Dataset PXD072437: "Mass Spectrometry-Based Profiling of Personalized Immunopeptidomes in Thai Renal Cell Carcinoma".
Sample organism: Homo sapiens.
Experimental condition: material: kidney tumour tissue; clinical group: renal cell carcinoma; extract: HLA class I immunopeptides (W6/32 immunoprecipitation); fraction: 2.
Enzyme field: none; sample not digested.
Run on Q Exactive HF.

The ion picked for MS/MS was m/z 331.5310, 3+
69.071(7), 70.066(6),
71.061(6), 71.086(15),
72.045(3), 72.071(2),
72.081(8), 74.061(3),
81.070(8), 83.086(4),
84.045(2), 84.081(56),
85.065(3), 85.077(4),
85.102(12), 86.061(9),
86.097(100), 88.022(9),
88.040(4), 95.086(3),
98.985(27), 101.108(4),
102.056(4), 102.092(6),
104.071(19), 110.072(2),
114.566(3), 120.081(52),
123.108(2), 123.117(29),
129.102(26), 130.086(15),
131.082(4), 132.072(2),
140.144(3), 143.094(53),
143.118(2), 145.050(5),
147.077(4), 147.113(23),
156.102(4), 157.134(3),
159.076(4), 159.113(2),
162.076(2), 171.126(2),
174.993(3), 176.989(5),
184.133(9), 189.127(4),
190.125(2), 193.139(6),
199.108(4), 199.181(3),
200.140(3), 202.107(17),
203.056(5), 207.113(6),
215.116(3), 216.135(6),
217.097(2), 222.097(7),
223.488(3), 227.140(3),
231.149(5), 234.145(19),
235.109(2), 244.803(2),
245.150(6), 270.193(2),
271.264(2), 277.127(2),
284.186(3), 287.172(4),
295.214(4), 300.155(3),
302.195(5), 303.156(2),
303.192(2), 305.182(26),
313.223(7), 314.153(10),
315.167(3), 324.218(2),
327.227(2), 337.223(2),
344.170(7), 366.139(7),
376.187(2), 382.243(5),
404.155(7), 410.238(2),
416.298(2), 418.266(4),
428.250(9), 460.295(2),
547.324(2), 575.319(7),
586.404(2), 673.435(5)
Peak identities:
86.097  L/I immonium
84.081  K-NH3 immonium
120.081  F immonium
129.102  y1-H2O
305.182  y3
147.113  y1
234.145  y2
130.086  y1-NH3
428.250  b4
575.319  b5
313.223  b3
216.135  y2-H2O
101.108  a1
418.266  y4
287.172  y3-H2O
88.040  D immonium
295.214  b3-H2O
300.155  int ALD
74.061  y1++
200.140  b2
547.324  y5-H2O
410.238  b4-H2O
376.187  int LDF
Likeliest peptide: KALDFIASK 0.99
PTMs: none; Chemical formula: C46H77N11O13; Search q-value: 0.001; Measured neutral mass: 991.571 Da; Order not shown by the fragments: K1-A2